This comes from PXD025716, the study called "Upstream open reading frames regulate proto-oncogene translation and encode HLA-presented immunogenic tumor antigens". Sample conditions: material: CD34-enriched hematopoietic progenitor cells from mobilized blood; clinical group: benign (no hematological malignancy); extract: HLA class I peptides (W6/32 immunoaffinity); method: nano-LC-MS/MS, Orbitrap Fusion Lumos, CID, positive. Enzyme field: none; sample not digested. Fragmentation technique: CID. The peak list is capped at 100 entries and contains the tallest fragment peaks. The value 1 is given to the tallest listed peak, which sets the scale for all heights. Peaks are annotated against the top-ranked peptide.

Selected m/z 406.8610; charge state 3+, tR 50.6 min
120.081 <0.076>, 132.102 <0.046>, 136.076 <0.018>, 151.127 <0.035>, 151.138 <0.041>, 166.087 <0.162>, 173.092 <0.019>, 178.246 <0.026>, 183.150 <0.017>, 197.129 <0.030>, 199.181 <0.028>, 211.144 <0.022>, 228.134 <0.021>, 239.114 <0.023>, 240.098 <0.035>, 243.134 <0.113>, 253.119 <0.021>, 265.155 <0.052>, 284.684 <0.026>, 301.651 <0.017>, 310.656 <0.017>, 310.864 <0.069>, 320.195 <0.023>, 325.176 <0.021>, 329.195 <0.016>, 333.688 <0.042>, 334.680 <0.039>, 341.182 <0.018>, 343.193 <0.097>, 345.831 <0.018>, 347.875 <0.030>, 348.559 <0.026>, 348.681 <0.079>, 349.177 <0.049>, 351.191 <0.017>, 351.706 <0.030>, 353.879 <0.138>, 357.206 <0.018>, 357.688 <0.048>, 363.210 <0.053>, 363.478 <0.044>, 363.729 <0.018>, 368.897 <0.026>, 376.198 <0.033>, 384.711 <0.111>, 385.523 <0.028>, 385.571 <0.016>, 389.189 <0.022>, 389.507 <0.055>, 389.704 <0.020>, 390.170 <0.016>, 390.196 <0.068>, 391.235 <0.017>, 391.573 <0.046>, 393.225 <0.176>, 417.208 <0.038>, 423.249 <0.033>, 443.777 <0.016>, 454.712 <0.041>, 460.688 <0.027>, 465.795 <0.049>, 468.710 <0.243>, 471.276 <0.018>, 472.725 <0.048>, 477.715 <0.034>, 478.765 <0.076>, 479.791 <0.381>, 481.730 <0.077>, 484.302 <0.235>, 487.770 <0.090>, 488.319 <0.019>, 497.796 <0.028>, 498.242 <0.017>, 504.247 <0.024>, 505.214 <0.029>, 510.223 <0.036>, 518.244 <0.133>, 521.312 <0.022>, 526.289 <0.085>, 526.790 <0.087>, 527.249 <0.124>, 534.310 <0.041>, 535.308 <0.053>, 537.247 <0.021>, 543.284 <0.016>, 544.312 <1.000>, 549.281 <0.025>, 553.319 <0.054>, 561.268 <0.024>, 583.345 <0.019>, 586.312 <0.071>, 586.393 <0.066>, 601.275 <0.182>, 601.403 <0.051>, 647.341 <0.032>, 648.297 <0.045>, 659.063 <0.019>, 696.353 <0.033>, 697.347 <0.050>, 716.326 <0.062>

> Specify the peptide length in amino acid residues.
Residue count: 9.

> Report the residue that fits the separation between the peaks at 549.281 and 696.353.
Taking the difference yields 147.072, in agreement with phenylalanine (F), residue mass 147.068.

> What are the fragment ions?
y1 +F at 166.087 | y2 +V at 265.155 | y4 +FH at 549.281 | y5 +F at 696.353 | y5^2 at 348.681 | y6^2 +H at 417.208 | y7^2 +E at 481.730 | b7^2 at 477.715 | b8^2 +V at 527.249 | y7-H2O^2 at 472.725 | y8-NH3^2 at 537.247 | b2-H2O at 239.114 | b2-NH3 at 240.098 | b4-H2O at 505.214 | b7-H2O^2 at 468.710 | b8-H2O^2 at 518.244 | imm(F) at 120.081

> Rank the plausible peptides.
QQEHFFHVF
Certainty: confident

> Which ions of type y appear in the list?
y1, y2, y4, y5, y6 and y7.

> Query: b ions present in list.
b7 and b8.

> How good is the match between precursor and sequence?
A theoretical m/z of 406.8612 puts the error at -0.5 ppm.

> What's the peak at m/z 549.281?
That's y4 at m/z 549.281, in other words the last 4 residues (FHVF), charge 1+.